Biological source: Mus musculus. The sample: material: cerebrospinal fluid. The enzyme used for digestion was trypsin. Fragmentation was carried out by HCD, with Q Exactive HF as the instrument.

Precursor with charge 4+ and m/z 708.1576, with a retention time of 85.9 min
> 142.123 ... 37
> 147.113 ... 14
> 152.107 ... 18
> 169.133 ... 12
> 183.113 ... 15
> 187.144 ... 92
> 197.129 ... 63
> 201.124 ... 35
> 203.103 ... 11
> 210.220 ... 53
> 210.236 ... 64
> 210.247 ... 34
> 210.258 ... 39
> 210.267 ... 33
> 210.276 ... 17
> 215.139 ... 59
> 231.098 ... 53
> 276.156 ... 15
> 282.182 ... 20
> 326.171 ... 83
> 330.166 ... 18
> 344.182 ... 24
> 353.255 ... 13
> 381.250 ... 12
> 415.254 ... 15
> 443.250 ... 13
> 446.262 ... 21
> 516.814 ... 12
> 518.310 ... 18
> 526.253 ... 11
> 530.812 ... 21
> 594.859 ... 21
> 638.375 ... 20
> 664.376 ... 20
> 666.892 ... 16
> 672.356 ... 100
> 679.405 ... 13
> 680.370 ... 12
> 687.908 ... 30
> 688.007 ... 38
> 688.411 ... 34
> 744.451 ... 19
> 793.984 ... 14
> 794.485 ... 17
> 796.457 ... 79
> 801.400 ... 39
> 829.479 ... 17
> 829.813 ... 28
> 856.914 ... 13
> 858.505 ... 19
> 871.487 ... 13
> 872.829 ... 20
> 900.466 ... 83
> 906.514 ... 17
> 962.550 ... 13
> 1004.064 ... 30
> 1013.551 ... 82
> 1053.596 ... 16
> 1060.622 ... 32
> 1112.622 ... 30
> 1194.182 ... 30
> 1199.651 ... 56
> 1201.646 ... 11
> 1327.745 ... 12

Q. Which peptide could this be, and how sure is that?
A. LTEVPALVHKDTVVKSVIVEPEGIEK
P(correct): 99%
Alternatives: none

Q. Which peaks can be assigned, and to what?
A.
- y1, 147.11
- TV-H2O internal, 183.11
- a2, 187.14
- b2-H2O, 197.13
- TV internal, 201.12
- TE-CO internal, 203.10
- b2, 215.14
- TE internal, 231.10
- y2, 276.16
- PAL internal, 282.18
- b3-H2O, 326.17
- TEV internal, 330.17
- b3, 344.18
- VPAL internal, 381.25
- a4, 415.25
- b4, 443.25
- y4, 446.26
- PALVH internal, 518.31
- PEGIE internal, 526.25
- y12^2, 664.38
- y6, 672.36
- y22^3, 796.46
- y7, 801.40
- y23^3, 829.48
- y23^3 13C, 829.81
- y16^2, 871.49
- y8, 900.47
- y18^2, 1004.06
- y9, 1013.55
- y19^2, 1053.60
- y10, 1112.62
- y22^2, 1194.18
- y11, 1199.65
- y12, 1327.75